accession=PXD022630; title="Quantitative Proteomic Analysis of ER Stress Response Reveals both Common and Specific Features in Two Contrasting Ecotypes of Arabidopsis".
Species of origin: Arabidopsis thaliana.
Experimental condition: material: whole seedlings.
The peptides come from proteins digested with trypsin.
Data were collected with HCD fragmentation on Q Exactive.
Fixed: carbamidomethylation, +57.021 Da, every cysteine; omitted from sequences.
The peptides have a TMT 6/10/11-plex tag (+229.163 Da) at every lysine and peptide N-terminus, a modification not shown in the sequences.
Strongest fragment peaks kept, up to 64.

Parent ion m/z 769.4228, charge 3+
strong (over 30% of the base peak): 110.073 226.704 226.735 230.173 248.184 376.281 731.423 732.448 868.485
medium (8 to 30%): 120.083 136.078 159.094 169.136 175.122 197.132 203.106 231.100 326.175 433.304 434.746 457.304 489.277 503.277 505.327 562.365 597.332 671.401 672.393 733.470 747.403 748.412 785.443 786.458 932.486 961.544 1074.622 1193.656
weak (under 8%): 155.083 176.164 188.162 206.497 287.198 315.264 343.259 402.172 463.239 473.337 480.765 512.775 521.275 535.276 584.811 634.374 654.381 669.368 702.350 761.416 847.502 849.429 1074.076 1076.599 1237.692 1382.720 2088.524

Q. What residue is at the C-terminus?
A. Lysine, symbol K.

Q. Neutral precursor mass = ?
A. (m/z − 1.00728) × 3 = 2305.247 Da.

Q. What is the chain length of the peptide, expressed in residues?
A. It contains 16 residues.

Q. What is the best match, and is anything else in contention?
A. GIGVDNM[Oxidation]HYLNDGLWK [99%]

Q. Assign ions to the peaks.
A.
110.073  immonium H
136.078  immonium Y
159.094  immonium W
230.173  intact tag
287.198  b1
376.281  y1
457.304  b3
535.276  b8++
562.365  y2
671.401  b5
672.393  b5 isotope
785.443  b6
786.458  b6 isotope
847.502  y5
868.485  b7-CH4SO
932.486  b7
961.544  y6
1074.622  y7
1237.692  y8

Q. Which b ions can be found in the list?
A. b1, b3, b5, b6, b7 and b8.

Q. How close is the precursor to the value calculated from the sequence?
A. With a calculated m/z of 769.4050, the error comes to +23.2 ppm.

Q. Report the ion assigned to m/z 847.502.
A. m/z 847.502 represents y5, namely the last 5 residues (DGLWK), charge 1+.

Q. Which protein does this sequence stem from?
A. PUA domain-containing protein (AN1_LOCUS987, A0A654E944), residues 161 to 176; number of other genes with the same peptide: 1.